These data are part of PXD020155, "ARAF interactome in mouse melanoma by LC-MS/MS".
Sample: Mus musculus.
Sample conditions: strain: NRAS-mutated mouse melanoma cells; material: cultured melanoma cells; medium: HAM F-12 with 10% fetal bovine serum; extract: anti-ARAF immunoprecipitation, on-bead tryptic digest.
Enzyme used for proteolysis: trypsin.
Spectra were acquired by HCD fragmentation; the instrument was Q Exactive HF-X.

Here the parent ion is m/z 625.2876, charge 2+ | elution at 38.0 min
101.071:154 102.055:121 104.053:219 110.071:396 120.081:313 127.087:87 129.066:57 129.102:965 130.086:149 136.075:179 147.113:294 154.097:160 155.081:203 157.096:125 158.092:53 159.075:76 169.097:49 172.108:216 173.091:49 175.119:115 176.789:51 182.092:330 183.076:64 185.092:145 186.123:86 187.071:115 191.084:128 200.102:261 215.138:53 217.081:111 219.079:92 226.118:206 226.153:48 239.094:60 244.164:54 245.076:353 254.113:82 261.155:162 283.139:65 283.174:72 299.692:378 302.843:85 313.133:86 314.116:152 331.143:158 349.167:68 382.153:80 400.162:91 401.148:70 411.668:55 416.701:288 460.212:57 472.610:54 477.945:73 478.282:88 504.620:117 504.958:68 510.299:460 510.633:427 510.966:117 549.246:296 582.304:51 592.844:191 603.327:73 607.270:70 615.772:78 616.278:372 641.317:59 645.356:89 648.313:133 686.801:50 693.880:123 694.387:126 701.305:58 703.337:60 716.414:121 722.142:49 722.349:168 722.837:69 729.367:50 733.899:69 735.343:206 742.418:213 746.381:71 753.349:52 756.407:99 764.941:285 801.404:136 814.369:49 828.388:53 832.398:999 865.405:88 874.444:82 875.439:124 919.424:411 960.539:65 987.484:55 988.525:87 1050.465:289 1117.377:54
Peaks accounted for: a1 101.071, immonium E 102.055, immonium M 104.053, y1-17 158.092, a2 172.108, y1 175.119, b2-18 182.092, b2-17 183.076, b2 200.102, b3-18 313.133, b3-17 314.116, b3 331.143, y3 349.167, b4-18 400.162, b4-17 401.148, y8^2+ 416.701, y9^2+ 460.212, y5 549.246, precursor-18^2+ 616.278, y6 648.313, y7 735.343, y8 832.398, y9 919.424, y10 1050.465
Plausible peptides:
* QAMSPSVAECAR - 0.99
Mods: none; Formula: C49H84N16O18S2; Theoretical neutral mass: 1248.5591 Da; Precursor mass error: +1.2 ppm; Explained intensity: 34%; From protein: E3 ubiquitin-protein ligase MYCBP2 (Mycbp2, Q7TPH6); Taxon: Mus musculus; Order not fixed by the main ion series: Q1-A2, A8-E9, C10-A11